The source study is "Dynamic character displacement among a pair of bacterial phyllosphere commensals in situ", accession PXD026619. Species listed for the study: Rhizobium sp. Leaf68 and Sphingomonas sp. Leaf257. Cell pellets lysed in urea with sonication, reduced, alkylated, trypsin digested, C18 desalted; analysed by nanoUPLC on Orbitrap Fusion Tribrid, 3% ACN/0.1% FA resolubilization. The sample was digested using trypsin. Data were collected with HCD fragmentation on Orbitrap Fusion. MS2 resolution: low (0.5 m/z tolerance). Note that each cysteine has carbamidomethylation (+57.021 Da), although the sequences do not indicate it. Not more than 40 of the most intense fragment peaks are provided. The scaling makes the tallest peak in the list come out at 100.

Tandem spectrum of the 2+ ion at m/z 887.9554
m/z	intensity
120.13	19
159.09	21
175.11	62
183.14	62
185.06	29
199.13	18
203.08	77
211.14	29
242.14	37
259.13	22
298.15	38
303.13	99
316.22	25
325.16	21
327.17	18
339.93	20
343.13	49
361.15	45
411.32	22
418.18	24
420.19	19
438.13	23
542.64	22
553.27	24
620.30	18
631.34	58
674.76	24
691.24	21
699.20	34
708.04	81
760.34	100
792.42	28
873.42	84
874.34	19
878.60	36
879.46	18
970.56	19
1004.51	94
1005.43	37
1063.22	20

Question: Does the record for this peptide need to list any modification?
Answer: Negative.

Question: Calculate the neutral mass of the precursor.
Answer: A neutral mass of 1773.896 Da follows from (m/z − 1.00728) × 2.

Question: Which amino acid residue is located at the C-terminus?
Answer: R (arginine).

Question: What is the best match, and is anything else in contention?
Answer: TTGTPISLMIENVDQR (prob. 99%)

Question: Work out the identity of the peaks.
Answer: 760.34 y6, 303.13 y2, 1004.51 y8, 873.42 y7, 708.04 y12++, 203.08 b2, 175.11 y1 or a2, 631.34 y5, 343.13 b4-H2O, 361.15 b4, 1005.43 y8 isotope, 242.14 b3-H2O, 878.60 precursor-H2O++, 185.06 b2-H2O, 553.27 b6-H2O, 418.18 y3, 874.34 y7 isotope

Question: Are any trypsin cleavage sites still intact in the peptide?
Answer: None.

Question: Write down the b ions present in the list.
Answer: b2 and b4.

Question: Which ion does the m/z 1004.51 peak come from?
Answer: That peak, m/z 1004.51, is y8: the last 8 residues (MIENVDQR), charge 1+.

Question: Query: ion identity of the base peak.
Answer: m/z 760.34 represents y6, namely the last 6 residues (ENVDQR), charge 1+.